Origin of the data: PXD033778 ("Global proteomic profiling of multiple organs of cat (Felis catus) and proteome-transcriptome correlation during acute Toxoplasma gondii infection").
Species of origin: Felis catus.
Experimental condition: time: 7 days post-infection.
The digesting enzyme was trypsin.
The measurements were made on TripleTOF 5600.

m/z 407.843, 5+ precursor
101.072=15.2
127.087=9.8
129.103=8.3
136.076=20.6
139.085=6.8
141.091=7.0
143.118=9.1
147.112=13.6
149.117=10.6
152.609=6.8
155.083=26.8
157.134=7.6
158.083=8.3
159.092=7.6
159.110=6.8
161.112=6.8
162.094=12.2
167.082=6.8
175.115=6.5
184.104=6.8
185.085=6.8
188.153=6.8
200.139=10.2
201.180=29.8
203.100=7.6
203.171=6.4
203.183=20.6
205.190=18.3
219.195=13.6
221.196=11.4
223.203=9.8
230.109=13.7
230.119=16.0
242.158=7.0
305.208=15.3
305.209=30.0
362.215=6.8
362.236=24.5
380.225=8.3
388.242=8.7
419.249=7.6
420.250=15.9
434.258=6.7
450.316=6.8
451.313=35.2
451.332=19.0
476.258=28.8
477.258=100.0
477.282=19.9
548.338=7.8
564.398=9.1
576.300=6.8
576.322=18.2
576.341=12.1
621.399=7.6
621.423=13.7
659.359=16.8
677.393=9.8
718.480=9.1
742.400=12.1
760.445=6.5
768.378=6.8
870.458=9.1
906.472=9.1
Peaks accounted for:
m/z 451.313: y1 +K(itraq8)
m/z 564.398: y2 +L
m/z 621.423: y3 +G
m/z 718.480: y4 +P
m/z 362.236: b1 +(itraq8)-G
m/z 477.258: b2 +D
m/z 576.322: b3 +V
m/z 906.472: b6 +TTQ
m/z 659.359: b4-18
m/z 548.338: a3
m/z 305.209: tag ion
Best match: (itraq8)-GDVTTQVALQPGLK(itraq8) [99%]
Elemental formula: C76[13C]14H155N23[15N]2O27; Monoisotopic mass: 2034.1935 Da; Explained intensity: 31%; Backbone bonds with an ion: 8 of 13; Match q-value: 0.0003; Source protein: Superoxide dismutase (SOD2, A0ABI7Z3P6); Measured neutral mass: 2034.179 Da; Stretches of unproven order: T4-Q6, V7-Q10